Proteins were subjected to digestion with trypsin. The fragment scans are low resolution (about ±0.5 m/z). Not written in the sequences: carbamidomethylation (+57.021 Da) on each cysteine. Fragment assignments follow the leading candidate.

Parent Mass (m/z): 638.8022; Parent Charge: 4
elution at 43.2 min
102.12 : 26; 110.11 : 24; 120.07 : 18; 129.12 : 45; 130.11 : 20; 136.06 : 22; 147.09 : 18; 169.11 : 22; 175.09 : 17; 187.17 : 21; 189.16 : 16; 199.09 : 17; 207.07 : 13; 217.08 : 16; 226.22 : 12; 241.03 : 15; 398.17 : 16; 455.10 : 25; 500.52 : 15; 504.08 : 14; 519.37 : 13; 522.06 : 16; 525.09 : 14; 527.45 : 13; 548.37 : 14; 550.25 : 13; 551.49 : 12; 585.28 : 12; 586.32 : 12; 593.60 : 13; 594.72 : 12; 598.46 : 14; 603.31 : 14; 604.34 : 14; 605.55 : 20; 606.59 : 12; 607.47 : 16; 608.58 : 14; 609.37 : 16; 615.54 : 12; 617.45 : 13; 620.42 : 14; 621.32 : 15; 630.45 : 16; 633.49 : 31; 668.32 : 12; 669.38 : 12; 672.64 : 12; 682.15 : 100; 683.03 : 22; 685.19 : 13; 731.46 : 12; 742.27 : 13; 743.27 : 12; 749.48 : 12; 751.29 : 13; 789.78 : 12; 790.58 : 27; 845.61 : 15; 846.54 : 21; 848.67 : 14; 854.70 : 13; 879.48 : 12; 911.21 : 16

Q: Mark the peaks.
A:
y1 147.09
y4 504.08
y11²⁺ 633.49
y12²⁺ 682.15
y15²⁺ 854.70
y16²⁺ 911.21
b2 217.08
b5 603.31
b16²⁺ 879.48
y1-H2O 129.12
b2-H2O 199.09
b5-H2O 585.28
a2 189.16
imm(Y) 136.06

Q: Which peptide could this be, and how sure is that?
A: SEQEEELESEPGVAKDYKDLEK
Confidence: high